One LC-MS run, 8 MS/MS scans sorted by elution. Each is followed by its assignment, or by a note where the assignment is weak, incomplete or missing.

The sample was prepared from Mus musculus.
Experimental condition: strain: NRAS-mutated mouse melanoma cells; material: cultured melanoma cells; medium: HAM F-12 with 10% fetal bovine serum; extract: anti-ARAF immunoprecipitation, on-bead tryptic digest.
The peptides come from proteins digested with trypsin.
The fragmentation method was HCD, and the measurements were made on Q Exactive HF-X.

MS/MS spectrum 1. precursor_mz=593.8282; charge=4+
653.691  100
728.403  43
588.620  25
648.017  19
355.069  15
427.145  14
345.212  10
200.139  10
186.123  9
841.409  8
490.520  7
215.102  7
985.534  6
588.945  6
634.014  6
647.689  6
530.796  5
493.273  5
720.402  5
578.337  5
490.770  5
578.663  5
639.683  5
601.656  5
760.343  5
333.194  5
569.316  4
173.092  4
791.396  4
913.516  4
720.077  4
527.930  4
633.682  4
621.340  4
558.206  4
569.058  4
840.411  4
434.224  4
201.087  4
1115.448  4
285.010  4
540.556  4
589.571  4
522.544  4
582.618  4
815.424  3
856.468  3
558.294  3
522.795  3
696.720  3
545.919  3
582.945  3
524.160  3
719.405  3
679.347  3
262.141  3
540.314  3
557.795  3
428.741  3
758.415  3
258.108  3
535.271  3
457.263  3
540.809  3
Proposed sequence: VDAKPEVQSQPPRVREQRPR [0.90]
Share of listed intensity explained: 32%
Observed mass: 2371.284 Da
Annotated peaks: {"y14³⁺": 578.337, "y15³⁺": 621.340, "y16³⁺": 653.691, "y17⁴⁺": 522.544, "y18³⁺": 720.077, "y19³⁺": 758.415, "y19⁴⁺": 569.058, "b2": 215.102, "b8²⁺": 434.224, "y8-NH3²⁺": 540.314, "b5-H2O": 493.273, "precursor-NH3⁴⁺": 589.571, "y17⁴⁺+i": 522.795}

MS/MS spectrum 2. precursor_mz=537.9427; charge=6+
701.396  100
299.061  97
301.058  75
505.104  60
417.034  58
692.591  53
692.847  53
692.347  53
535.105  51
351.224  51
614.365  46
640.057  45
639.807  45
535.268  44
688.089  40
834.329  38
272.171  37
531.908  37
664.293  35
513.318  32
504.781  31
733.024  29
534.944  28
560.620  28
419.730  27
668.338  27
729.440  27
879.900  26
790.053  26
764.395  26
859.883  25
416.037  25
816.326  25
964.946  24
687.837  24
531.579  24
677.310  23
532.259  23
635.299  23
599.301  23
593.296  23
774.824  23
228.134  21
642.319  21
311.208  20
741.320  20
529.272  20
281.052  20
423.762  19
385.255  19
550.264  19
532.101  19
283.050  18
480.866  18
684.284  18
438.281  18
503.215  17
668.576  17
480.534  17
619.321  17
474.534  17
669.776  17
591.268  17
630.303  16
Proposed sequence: QLSKPLSERTNSSDSERSPDLGHSTQIPR [0.90]
Share of listed intensity explained: 24%
Observed mass: 3221.613 Da
Annotated peaks: {"y2": 272.171, "y3": 385.255, "y4": 513.318, "y5": 614.365, "y6": 701.396, "y7²⁺": 419.730, "y9²⁺": 504.781, "y15³⁺": 560.620, "b18³⁺": 668.338, "b11-NH3²⁺": 619.321, "precursor-H2O⁶⁺": 534.944, "precursor-NH3⁶⁺": 535.105, "precursor-NH3⁶⁺+i": 535.268}

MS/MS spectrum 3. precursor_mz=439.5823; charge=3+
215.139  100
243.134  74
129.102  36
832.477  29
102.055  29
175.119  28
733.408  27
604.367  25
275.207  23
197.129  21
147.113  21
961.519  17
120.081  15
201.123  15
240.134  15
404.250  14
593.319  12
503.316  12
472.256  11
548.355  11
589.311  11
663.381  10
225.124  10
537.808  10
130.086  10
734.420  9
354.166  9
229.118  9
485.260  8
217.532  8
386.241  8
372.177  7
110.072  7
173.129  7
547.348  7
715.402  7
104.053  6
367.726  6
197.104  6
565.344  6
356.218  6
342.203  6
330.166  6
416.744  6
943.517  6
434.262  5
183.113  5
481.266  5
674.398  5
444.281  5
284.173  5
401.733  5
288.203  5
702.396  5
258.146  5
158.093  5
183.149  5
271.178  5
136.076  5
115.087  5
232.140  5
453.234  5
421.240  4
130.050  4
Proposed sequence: LELEVETVEKK [0.99]
Share of listed intensity explained: 72%
Observed mass: 1315.725 Da
Annotated peaks: {"y1": 147.113, "y2": 275.207, "y3": 404.250, "y4": 503.316, "y5": 604.367, "y6": 733.408, "y7": 832.477, "y7²⁺": 416.744, "y8": 961.519, "y8²⁺": 481.266, "y9²⁺": 537.808, "b2": 243.134, "b3": 356.218, "b4": 485.260, "y1-H2O": 129.102, "y1-NH3": 130.086, "y3-H2O": 386.241, "y6-H2O": 715.402, "y8-H2O": 943.517, "y8-H2O²⁺": 472.256, "y10-H2O²⁺": 593.319, "b2-H2O": 225.124, "a2": 215.139, "TV-CO internal": 173.129, "TV-H2O internal": 183.113, "TV internal": 201.123, "EV internal": 229.118, "EK-H2O internal": 240.134, "EK internal": 258.146, "VET internal": 330.166, "LEV internal": 342.203, "ELE-H2O internal": 354.166, "ELE internal": 372.177, "E immonium": 102.055}

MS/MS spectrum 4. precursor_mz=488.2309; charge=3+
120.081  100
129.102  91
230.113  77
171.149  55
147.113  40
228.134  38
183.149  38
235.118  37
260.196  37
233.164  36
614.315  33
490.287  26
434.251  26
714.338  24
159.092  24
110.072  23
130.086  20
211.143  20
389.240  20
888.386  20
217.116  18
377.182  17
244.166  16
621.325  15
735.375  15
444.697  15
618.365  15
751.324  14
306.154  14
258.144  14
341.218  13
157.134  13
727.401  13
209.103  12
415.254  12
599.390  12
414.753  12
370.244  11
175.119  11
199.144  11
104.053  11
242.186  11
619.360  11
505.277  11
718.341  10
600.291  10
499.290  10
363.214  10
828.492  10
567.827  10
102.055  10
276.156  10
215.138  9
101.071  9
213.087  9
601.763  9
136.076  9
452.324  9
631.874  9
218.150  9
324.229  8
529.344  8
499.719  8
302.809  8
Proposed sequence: FLWQHGEESMAK [0.90]
Share of listed intensity explained: 34%
Observed mass: 1461.671 Da
Annotated peaks: {"y1": 147.113, "y2": 218.150, "y7": 751.324, "y8": 888.386, "y8²⁺": 444.697, "y10²⁺": 601.763, "y1-H2O": 129.102, "y1-NH3": 130.086, "y9-H2O²⁺": 499.719, "a2": 233.164, "Q immonium": 101.071, "E immonium": 102.055, "M immonium": 104.053, "H immonium": 110.072, "F immonium": 120.081, "W immonium": 159.092}
Probable co-eluting peptide: KQIEDLNMTLEK (3+, m/z 487.93): y2 276.156, b3 370.244, y3 389.240, y4 490.287, b4 499.290, b5 614.315, y5 621.325, b6 727.401

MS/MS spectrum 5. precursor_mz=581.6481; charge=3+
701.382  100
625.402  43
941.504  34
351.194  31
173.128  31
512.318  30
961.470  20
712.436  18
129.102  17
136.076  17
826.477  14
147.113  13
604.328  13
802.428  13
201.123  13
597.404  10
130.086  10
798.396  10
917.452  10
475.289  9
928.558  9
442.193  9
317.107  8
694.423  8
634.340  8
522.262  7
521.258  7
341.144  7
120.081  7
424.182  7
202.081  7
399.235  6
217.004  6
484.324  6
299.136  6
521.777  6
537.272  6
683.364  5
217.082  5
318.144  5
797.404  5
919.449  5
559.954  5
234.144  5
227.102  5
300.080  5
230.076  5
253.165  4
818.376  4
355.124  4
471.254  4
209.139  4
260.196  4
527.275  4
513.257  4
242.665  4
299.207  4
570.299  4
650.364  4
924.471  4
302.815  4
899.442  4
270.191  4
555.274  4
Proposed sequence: IRELLSNDTPENTLK [0.99]
Share of listed intensity explained: 75%
Observed mass: 1741.922 Da
Annotated peaks: {"y1": 147.113, "y2": 260.196, "y4": 475.289, "y5": 604.328, "y6": 701.382, "y6²⁺": 351.194, "y7": 802.428, "y8": 917.452, "b2": 270.191, "b3": 399.235, "b4": 512.318, "b5": 625.402, "b6": 712.436, "b7": 826.477, "b8": 941.504, "b8²⁺": 471.254, "b9²⁺": 521.777, "b10²⁺": 570.299, "y1-H2O": 129.102, "y1-NH3": 130.086, "y6-H2O": 683.364, "y8-H2O": 899.442, "b2-NH3": 253.165, "b6-H2O": 694.423, "b8-NH3": 924.471, "a4": 484.324, "a5": 597.404, "LS-CO internal": 173.128, "LS internal": 201.123, "SN internal": 202.081, "DT internal": 217.082, "PE internal": 227.102, "ND internal": 230.076, "SND internal": 317.107, "PEN internal": 341.144, "TPEN internal": 442.193, "PENTL internal": 555.274}

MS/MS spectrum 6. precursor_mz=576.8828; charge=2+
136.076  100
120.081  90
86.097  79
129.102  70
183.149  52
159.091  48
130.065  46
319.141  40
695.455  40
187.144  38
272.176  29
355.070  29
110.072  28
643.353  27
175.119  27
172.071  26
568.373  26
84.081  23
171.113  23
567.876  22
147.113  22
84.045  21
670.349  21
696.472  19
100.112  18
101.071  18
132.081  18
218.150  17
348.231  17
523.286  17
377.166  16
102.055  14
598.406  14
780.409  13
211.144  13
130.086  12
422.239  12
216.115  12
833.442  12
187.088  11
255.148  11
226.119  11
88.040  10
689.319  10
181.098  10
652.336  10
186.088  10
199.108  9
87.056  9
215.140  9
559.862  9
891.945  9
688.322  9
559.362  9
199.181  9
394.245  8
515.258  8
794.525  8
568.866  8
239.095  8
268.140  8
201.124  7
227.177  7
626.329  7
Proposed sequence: QRLVALLLAR [0.60]
Observed mass: 1151.751 Da
Annotated peaks: {"y1": 175.119, "b7": 794.525, "b2-NH3": 268.140, "a1": 101.071, "precursor-H2O²⁺": 567.876, "precursor-NH3²⁺": 568.373, "Q-NH3 immonium": 84.045, "L/I immonium": 86.097}

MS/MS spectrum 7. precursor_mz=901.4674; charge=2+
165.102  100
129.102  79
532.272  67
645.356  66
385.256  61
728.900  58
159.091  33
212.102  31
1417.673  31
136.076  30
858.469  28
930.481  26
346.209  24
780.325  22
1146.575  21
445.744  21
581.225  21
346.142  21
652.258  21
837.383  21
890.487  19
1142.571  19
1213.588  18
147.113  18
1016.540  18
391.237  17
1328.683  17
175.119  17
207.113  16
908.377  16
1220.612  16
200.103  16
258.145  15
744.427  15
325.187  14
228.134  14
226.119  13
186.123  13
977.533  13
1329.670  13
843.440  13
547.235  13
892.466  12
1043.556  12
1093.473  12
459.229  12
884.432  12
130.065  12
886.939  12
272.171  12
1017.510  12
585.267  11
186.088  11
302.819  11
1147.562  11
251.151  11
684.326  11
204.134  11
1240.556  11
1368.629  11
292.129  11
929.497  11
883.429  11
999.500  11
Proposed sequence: MVDLLAGPDAYRDLPR [0.90]
Share of listed intensity explained: 23%
Observed mass: 1800.920 Da
Annotated peaks: {"y1": 175.119, "y2": 272.171, "y3": 385.256, "y7": 890.487, "y13²⁺": 728.900, "b3": 346.142, "b4": 459.229, "b13": 1417.673, "y10-NH3": 1142.571, "y11-NH3": 1213.588, "precursor-H2O²⁺": 892.466, "AGP internal": 226.119, "Y immonium": 136.076}

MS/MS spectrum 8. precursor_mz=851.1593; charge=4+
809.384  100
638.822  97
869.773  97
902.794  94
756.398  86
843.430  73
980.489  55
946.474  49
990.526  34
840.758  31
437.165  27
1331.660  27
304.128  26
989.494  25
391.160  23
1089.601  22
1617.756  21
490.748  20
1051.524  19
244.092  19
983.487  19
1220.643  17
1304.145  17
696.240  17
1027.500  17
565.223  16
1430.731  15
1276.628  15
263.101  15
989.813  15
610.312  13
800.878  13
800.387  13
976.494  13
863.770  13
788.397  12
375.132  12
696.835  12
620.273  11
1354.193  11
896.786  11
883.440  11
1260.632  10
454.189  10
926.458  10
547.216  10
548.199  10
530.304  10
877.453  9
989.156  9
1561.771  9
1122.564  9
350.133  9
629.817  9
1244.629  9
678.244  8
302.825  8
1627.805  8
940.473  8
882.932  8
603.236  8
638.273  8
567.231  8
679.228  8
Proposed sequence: SSFDQMVSGTSFQRLIPEDGPAAHSPEQVQR [0.99]
Share of listed intensity explained: 72%
Observed mass: 3400.608 Da
Annotated peaks: {"y4": 530.304, "y6": 756.398, "y7": 843.430, "y8": 980.489, "y8²⁺": 490.748, "y9": 1051.524, "y10": 1122.564, "y11²⁺": 610.312, "y12": 1276.628, "y12²⁺": 638.822, "y15": 1617.756, "y15²⁺": 809.384, "y23²⁺": 1260.632, "y23³⁺": 840.758, "y24²⁺": 1304.145, "y24³⁺": 869.773, "y25³⁺": 902.794, "y26³⁺": 946.474, "y27³⁺": 989.156, "y28³⁺": 1027.500, "b4": 437.165, "b5": 565.223, "y12-H2O²⁺": 629.817, "b3-H2O": 304.128, "b5-H2O": 547.216, "b5-NH3": 548.199, "DQ internal": 244.092, "FD internal": 263.101, "SFD internal": 350.133, "DQM internal": 375.132, "FDQ internal": 391.160, "y27³⁺+i": 989.494}